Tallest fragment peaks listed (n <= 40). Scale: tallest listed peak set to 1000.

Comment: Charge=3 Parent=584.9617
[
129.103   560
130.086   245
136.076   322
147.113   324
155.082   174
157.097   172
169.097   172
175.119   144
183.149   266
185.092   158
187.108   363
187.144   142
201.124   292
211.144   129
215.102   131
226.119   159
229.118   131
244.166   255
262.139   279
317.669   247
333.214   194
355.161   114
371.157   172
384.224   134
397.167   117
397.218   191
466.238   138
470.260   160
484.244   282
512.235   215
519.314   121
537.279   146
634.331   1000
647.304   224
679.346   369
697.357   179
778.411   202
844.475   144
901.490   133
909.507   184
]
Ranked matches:
1. LPSAGVGDMFVC(+57.02)SVK(+58.01)K (40%)
Observed mass: 1751.863 Da
Peak assignments:
| m/z | ion |
|---|---|
| 129.103 | y(1)-H2O |
| 679.346 | y(5) |
| 147.113 | y(1) |
| 183.149 | a(2) |
| 130.086 | y(1)-NH3 |
| 778.411 | y(6) |
| 333.214 | y(2) |
| 697.357 | b(8) |
| 211.144 | b(2) |
| 519.314 | y(4) |

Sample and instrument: Species listed for the study: Caenorhabditis elegans and Homo sapiens. Enzyme: trypsin. MS2 spectra: HCD, acquired on Q Exactive HF.